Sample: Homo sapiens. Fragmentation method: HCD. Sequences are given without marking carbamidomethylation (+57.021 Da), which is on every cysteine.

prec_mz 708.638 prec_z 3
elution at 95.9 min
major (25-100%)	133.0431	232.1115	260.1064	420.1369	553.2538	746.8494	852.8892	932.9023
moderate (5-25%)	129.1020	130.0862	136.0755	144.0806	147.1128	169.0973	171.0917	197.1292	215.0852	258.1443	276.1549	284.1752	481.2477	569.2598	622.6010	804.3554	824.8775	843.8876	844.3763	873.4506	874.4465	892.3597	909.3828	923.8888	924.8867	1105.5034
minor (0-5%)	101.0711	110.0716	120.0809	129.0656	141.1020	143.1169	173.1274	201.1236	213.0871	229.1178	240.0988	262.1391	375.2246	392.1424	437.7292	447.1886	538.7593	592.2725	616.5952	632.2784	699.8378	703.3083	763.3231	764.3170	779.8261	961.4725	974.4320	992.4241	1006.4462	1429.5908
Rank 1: CVCPDGLMDDGRGGCVVEK (99%)
Calculated monoisotopic mass: 2122.8904 Da; Explained intensity: 65%; Protein's organism: Homo sapiens; Observed mass: 2122.892 Da
Marked peaks:
y1	147.11
y2	276.15
y3	375.22
y9 2+	481.25
y10 2+	538.76
y14 2+	746.85
y15 2+	804.36
y16 2+	852.89
y17 2+	932.90
b2	260.11
b3	420.14
b17 2+	924.89
y1-H2O	129.10
y1-NH3	130.09
y2-H2O	258.14
y16-H2O 2+	843.89
y16-NH3 2+	844.38
y17-H2O 2+	923.89
a1	133.04
a2	232.11
a3	392.14
VE-CO internal	201.12
PD internal	213.09
VE internal	229.12